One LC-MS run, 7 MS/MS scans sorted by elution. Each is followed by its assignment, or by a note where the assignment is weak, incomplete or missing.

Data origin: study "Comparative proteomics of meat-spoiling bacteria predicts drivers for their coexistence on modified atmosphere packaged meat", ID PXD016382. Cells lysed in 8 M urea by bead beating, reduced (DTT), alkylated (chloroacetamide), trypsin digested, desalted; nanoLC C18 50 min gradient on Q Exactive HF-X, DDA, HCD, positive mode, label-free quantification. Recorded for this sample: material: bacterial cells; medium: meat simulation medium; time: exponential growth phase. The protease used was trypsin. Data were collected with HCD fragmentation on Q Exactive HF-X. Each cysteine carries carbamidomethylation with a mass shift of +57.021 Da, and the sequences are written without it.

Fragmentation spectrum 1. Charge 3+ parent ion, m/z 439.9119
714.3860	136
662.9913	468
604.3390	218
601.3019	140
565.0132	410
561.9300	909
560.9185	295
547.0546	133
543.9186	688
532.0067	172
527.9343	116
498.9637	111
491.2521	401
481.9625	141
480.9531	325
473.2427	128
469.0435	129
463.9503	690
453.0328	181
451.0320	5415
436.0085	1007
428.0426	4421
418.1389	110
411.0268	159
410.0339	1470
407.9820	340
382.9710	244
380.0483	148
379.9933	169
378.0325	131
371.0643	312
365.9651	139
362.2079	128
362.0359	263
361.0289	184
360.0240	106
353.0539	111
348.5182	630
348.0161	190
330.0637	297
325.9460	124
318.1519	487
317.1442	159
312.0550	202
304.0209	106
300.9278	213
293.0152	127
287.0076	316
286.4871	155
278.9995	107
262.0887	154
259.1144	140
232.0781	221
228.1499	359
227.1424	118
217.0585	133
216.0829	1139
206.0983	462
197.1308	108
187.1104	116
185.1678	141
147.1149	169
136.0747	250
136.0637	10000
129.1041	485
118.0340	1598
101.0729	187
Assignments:
101.0729: immonium Q
129.1041: y1-H2O
147.1149: y1
362.2079: y3
473.2427: b4
491.2521: y4
601.3019: b5
604.3390: y5
714.3860: b6
Possible identities:
1) TNKEQLIESQK	90%

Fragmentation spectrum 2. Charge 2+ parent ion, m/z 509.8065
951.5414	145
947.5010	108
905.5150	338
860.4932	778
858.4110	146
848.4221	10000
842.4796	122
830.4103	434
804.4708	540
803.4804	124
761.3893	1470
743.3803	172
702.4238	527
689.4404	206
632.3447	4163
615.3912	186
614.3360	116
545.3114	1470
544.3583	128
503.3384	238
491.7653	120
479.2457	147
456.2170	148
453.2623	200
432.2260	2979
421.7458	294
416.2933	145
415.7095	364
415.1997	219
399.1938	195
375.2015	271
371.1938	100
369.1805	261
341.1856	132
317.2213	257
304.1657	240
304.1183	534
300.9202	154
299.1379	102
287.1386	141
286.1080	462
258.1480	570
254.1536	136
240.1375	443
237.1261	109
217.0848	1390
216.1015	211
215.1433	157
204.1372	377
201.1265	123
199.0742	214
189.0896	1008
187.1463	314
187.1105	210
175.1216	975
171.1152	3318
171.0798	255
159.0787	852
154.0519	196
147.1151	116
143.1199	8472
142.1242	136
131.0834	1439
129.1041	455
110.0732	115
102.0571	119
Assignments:
129.1041: y1-H2O
147.1151: y1
187.1463: a2
215.1433: b2
399.1938: b4-H2O
453.2623: y8 2+
503.3384: y4
689.4404: y6
804.4708: y7
905.5150: y8
Possible identities:
1) ITDSVSLRK	90%
Likely interfering peptide: AVSESLGAER [z=2] - b2 171.1152, y1 175.1216, b3 258.1480, y2 304.1657, y3 375.2015, y4 432.2260, y5 545.3114, y6 632.3447, y7 761.3893, y8 848.4221

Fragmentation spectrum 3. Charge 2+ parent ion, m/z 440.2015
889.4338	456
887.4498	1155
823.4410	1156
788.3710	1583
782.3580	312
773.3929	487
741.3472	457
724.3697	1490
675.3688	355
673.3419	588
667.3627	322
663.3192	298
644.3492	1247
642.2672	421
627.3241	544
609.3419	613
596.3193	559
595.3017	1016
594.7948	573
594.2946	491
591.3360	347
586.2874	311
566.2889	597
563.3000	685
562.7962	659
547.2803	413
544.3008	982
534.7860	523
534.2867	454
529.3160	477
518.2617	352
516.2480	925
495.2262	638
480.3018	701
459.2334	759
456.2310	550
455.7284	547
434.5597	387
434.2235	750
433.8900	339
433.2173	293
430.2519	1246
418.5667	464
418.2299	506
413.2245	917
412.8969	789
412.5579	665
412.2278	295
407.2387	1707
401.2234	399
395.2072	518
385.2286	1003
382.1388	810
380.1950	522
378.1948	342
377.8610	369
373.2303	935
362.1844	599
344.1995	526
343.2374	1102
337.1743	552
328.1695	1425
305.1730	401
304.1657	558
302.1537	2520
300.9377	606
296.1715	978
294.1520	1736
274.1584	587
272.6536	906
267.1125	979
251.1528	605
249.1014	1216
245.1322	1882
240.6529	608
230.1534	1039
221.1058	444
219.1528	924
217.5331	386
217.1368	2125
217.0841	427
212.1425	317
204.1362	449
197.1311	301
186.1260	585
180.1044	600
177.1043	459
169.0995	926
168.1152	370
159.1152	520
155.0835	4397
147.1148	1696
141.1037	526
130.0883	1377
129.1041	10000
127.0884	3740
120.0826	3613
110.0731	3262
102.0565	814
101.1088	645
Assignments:
102.0565: immonium E
120.0826: immonium F
217.0841: b2
304.1657: y2
516.2480: y4
663.3192: y5
Possible identities:
1) TDFPDER	80%

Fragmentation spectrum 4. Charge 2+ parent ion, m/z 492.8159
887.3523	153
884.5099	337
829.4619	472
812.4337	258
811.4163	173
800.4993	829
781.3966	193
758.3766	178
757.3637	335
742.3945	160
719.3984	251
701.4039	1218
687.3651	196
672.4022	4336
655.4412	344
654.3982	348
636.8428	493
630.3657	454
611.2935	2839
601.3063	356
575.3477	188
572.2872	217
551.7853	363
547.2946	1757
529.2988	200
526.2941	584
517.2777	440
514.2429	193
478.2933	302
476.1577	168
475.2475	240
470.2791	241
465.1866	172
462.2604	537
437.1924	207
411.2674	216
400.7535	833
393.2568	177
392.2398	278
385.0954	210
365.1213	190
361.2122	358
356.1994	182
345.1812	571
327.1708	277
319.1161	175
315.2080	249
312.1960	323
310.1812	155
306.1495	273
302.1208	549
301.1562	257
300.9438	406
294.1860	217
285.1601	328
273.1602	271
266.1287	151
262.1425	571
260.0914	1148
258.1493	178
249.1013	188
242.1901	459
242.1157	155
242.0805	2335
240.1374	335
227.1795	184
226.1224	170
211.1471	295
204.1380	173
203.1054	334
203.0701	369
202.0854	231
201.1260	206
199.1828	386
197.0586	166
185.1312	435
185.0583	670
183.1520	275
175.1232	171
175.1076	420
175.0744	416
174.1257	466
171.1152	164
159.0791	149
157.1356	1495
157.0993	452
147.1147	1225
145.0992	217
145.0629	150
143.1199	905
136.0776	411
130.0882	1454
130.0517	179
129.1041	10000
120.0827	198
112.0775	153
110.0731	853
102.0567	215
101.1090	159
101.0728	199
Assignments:
101.1090: immonium K
129.1041: y1-H2O
130.0882: y1-NH3
147.1147: y1
157.1356: a2
185.1312: b2
262.1425: y2
294.1860: int(PLT-H2O)
312.1960: int(PLT)
361.2122: y3
392.2398: y7-NH3 2+
393.2568: b4-NH3
400.7535: y7 2+
411.2674: int(PLTV)
462.2604: y4
526.2941: int(PLTVD)
575.3477: y5
654.3982: y6-H2O
672.4022: y6
800.4993: y7
Possible identities:
1) ALKPLTVDK	99%

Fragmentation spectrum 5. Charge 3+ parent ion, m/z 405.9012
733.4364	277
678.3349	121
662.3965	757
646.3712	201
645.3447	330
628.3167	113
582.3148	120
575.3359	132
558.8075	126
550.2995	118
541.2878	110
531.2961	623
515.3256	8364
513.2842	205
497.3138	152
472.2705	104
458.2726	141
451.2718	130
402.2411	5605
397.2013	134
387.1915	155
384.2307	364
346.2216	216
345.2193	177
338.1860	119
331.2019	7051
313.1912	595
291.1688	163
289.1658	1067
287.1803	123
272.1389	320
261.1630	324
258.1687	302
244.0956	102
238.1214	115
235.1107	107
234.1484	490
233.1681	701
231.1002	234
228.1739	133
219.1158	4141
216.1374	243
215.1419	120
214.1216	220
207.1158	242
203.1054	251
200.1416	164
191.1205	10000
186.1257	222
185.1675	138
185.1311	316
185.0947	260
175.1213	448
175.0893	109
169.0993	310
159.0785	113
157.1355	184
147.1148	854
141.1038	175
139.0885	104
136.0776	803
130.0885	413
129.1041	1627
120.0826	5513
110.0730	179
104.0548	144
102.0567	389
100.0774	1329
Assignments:
102.0567: immonium E
175.1213: y1
228.1739: b2
272.1389: y2-NH3
289.1658: y2
513.2842: y4-H2O
531.2961: y4
550.2995: y9-NH3 2+
558.8075: y9 2+
628.3167: y5-NH3
645.3447: y5
Possible identities:
1) VKTELNELNR	90%

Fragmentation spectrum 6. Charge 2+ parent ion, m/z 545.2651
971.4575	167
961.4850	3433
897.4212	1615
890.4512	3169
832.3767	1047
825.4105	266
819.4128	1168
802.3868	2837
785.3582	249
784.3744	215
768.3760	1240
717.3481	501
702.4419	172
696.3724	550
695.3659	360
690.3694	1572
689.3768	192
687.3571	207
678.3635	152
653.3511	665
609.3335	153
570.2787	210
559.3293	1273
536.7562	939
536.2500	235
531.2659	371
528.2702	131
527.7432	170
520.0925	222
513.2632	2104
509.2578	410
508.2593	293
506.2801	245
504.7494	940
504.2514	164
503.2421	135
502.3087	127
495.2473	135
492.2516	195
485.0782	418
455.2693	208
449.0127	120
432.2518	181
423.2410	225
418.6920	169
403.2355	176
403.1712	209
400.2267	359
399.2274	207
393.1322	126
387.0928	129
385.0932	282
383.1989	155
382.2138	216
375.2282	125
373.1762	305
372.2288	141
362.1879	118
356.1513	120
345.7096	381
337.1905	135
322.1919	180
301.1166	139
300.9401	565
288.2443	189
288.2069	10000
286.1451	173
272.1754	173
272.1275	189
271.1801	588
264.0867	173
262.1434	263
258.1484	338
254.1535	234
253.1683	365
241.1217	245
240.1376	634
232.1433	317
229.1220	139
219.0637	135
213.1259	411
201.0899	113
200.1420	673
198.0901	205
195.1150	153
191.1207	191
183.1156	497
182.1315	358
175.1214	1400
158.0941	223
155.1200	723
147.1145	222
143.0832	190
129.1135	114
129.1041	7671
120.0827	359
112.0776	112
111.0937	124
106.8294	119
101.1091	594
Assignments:
101.1091: a1
120.0827: immonium F
158.0941: y1-NH3
175.1214: y1
240.1376: b2-H2O
241.1217: b2-NH3
258.1484: b2
322.1919: y2
356.1513: b3-NH3
373.1762: b3
423.2410: y3
506.2801: y4-CH4SO
513.2632: prec-CH4SO 2+
570.2787: y4
653.3511: y5-CH4SO
717.3481: y5
768.3760: y6-CH4SO
832.3767: y6
897.4212: y7-CH4SO
Possible identities:
1) KEDFM[Oxidation]TFR	90%

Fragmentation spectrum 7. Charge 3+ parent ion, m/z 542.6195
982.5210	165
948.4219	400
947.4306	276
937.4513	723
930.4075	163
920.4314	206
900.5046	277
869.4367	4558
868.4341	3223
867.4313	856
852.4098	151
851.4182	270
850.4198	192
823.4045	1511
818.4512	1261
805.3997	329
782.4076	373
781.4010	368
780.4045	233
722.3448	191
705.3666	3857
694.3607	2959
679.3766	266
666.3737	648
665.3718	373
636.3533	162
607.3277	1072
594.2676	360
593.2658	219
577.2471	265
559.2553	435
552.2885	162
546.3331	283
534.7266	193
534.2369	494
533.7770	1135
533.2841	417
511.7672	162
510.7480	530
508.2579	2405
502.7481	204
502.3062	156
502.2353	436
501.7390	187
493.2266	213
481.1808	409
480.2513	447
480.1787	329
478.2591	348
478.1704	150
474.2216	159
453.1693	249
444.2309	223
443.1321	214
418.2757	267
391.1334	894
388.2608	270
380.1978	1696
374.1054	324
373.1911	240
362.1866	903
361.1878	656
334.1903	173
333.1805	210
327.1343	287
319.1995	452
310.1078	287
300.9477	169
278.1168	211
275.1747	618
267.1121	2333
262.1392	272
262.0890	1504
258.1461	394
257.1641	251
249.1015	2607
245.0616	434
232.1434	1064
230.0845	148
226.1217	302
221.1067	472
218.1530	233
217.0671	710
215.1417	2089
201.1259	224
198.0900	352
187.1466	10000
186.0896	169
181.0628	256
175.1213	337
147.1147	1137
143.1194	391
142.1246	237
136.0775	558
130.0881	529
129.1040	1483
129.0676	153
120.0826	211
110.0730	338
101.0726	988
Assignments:
101.0726: immonium Q
129.1040: y1-H2O
130.0881: y1-NH3
136.0775: immonium Y
147.1147: y1
201.1259: y2-NH3
218.1530: y2
319.1995: y3
418.2757: y4
546.3331: y5
552.2885: b4
665.3718: b5
780.4045: b6
Possible identities:
1) LKYM[Oxidation]IDDGQQVTAK	90%
Likely interfering peptide: M[Oxidation]NESVFEGR [z=2] - y1 175.1213, y2 232.1434, b2 262.0890, y3 361.1878, b3 391.1334, y4 508.2579, y5 607.3277, y6 694.3607, y7 823.4045, y8 937.4513